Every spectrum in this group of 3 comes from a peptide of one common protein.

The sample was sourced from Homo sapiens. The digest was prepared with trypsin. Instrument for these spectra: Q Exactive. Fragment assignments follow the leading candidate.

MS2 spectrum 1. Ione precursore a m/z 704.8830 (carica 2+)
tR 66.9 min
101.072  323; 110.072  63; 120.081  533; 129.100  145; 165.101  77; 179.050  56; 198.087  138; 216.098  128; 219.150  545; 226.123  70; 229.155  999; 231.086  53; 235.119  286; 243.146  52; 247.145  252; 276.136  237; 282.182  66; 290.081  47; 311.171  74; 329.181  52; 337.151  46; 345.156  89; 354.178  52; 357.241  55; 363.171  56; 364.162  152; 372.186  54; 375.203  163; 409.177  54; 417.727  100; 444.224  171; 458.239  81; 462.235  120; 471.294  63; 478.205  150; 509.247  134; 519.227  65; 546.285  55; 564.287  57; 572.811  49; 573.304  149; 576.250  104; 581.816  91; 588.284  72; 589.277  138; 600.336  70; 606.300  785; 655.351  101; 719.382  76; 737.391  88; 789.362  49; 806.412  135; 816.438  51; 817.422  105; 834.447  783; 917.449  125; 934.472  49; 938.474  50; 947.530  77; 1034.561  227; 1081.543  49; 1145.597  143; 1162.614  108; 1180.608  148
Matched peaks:
101.072 immonium Q
110.072 immonium H
120.081 immonium F
198.087 internal QS-H2O
216.098 internal QS
219.150 a2
229.155 y2
235.119 internal PH
243.146 internal NK
247.145 b2
276.136 internal FQ
311.171 internal QSL-H2O
329.181 internal QSL
354.178 internal ENK-H2O
364.162 internal PHE
372.186 internal ENK
375.203 b3
417.727 y7^2
444.224 b4-H2O
462.235 b4
471.294 y4
478.205 internal PHEN
509.247 internal HENK
572.811 y10-H2O^2
573.304 y10-NH3^2
581.816 y10^2
600.336 y5
606.300 internal PHENK
655.351 y11^2
719.382 y6-H2O
737.391 y6
816.438 y7-H2O
817.422 y7-NH3
834.447 y7
938.474 b8
947.530 y8
1034.561 y9
1145.597 y10-NH3
1162.614 y10
1180.608 b10
Putative peptide: VFQSLPHENKPL
Confidence: almost certain

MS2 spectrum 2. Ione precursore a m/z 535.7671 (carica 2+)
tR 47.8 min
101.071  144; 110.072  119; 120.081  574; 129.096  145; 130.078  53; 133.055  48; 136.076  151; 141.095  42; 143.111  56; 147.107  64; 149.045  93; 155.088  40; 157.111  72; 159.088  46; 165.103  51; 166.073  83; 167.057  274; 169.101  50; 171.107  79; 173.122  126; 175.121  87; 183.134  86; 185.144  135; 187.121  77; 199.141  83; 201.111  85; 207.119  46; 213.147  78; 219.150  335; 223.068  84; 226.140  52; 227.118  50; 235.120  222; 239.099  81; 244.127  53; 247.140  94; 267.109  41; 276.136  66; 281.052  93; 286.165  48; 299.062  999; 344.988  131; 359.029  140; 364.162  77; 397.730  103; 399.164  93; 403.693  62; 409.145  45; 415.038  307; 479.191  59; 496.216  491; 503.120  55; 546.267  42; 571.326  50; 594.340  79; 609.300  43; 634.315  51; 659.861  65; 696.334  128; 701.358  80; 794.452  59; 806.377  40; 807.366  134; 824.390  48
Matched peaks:
101.071 immonium Q
110.072 immonium H
120.081 immonium F
219.150 a2
364.162 internal PHE
399.164 y3
403.693 y7-H2O^2
479.191 y4-NH3
496.216 y4
609.300 y5
696.334 y6
806.377 y7-H2O
807.366 y7-NH3
824.390 y7
Putative peptide: VFQSLPHEN
Confidence: almost certain

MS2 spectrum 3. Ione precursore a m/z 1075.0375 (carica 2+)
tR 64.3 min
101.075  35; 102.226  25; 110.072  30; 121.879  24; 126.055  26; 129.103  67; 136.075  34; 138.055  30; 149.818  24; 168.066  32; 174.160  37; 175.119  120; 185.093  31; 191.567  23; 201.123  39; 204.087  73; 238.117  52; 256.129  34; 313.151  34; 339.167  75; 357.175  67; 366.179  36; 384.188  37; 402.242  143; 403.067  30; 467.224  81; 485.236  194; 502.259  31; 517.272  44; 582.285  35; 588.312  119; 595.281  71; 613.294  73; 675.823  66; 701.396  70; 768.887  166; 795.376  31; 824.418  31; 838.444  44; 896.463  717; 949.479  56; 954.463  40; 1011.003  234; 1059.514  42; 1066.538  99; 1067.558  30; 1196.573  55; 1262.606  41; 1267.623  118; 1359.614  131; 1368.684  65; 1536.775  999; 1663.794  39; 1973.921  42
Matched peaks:
110.072 immonium H
175.119 y1
185.093 internal PS
238.117 internal APS-H2O
256.129 internal APS
313.151 b4
357.175 internal PSAT
366.179 b5-H2O
384.188 b5
402.242 y3
467.224 b6-H2O
485.236 b6
517.272 y4
582.285 internal PSATQP
588.312 y5
595.281 b7-H2O
613.294 b7
701.396 y6
768.887 y14^2
824.418 y15-NH3^2
838.444 y7
949.479 y8-NH3
1011.003 y19^2
1067.558 y9
1267.623 y11
1368.684 y12
1536.775 y14
Putative peptide: GAPSATQPATAETQHIADQVR
Confidence: almost certain

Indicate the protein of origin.
Cystatin-B (CSTB, P04080).

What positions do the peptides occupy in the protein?
GAPSATQPATAETQHIADQVR (4-24), VFQSLPHEN (69-77), VFQSLPHENKPL (69-80).

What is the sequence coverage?
Of the 98 residues in the protein, the peptides cover 33, or 34%.